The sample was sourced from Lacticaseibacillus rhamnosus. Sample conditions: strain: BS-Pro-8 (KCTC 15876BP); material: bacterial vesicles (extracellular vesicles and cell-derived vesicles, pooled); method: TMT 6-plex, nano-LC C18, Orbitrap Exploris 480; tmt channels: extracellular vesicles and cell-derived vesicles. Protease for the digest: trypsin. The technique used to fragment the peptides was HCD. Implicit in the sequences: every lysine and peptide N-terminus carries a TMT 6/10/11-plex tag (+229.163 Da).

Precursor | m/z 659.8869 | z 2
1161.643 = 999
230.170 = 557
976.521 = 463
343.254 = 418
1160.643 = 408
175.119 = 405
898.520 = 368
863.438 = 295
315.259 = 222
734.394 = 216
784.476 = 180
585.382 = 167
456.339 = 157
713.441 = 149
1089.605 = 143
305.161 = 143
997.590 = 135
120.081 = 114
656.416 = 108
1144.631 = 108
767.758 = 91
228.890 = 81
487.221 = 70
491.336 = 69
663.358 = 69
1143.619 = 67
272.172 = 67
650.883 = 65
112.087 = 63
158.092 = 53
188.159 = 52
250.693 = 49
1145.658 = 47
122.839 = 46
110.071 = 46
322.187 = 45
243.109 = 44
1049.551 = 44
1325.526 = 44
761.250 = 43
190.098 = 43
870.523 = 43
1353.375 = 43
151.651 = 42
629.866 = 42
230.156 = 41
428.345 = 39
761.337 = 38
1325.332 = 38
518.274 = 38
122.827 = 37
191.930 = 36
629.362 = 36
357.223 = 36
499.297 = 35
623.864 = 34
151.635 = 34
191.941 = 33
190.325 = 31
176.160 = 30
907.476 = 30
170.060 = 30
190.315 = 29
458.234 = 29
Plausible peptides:
1) LIEAGANVFR (0.99)
Modified residues: only the fixed ones
Chemical formula: C57[13C]4H100N15[15N]O16
Calculated mass: 1317.7608 Da
Precursor mass error: -1.2 ppm
Protein's organism: Lacticaseibacillus rhamnosus
Order not shown by the fragments: none
Interpreted peaks:
1161.643 = 999 (?)
230.170 = 557 (tag ion)
976.521 = 463 (y9)
343.254 = 418 (b1)
1160.643 = 408 (?)
175.119 = 405 (y1)
898.520 = 368 (b7)
863.438 = 295 (y8)
315.259 = 222 (a1)
734.394 = 216 (y7)
784.476 = 180 (b6)
585.382 = 167 (b3)
456.339 = 157 (b2)
713.441 = 149 (b5)
1089.605 = 143 (?)
305.161 = 143 (y2-NH3)
997.590 = 135 (b8)
120.081 = 114 (Imm-F)
656.416 = 108 (b4)
1144.631 = 108 (?)
767.758 = 91 (?)
228.890 = 81 (?)
487.221 = 70 (?)
491.336 = 69 (?)
663.358 = 69 (y6)
1143.619 = 67 (?)
272.172 = 67 (?)
650.883 = 65 (p-H2O^2)
112.087 = 63 (Imm-R-NH3)
158.092 = 53 (y1-NH3)
188.159 = 52 (?)
250.693 = 49 (?)
1145.658 = 47 (?)
122.839 = 46 (?)
110.071 = 46 (?)
322.187 = 45 (y2)
243.109 = 44 (internal GAN)
1049.551 = 44 (?)
1325.526 = 44 (?)
761.250 = 43 (?)
190.098 = 43 (?)
870.523 = 43 (a7)
1353.375 = 43 (?)
151.651 = 42 (?)
629.866 = 42 (?)
230.156 = 41 (?)
428.345 = 39 (a2)
761.337 = 38 (?)
1325.332 = 38 (?)
518.274 = 38 (y4-NH3)
122.827 = 37 (?)
191.930 = 36 (?)
629.362 = 36 (?)
357.223 = 36 (?)
499.297 = 35 (?)
623.864 = 34 (?)
151.635 = 34 (?)
191.941 = 33 (?)
190.325 = 31 (?)
176.160 = 30 (?)
907.476 = 30 (?)
170.060 = 30 (?)
190.315 = 29 (?)
458.234 = 29 (?)